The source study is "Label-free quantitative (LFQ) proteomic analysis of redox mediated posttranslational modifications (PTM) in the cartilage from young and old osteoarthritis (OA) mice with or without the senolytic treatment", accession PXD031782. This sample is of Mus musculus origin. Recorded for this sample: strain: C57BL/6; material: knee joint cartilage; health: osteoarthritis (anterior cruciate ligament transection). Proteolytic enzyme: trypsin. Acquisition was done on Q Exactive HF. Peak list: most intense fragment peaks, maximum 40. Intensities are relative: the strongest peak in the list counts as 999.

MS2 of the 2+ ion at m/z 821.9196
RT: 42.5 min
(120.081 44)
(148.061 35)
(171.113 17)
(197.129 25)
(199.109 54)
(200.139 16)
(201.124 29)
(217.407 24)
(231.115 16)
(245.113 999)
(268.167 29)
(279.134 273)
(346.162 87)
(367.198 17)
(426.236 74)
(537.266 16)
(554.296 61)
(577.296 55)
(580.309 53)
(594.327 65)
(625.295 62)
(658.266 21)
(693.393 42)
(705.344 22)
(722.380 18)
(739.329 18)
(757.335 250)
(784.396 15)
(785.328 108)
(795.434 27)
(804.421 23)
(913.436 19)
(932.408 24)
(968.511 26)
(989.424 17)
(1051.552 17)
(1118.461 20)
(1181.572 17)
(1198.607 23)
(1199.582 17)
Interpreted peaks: imm F (120.081) | y1 (148.061) | internal PT-CO (171.113) | b2 (197.129) | internal PT (199.109) | internal VT (201.124) | y2 (245.113) | b3 (268.167) | y3 (346.162) | internal PAPT (367.198) | internal PTNL (426.236) | internal PTNLQ (554.296) | b6 (580.309) | internal PAPTNL (594.327) | b7 (693.393) | b8-NH3 (804.421) | b9 (968.511) | b10-H2O (1051.552) | b11 (1198.607)
First choice: VPAPTNLQFTEVTPE (confident)
Modified residues: none
Elemental formula: C74H115N17O25
Calculated monoisotopic mass: 1641.8250 Da
Intensity explained: 62%
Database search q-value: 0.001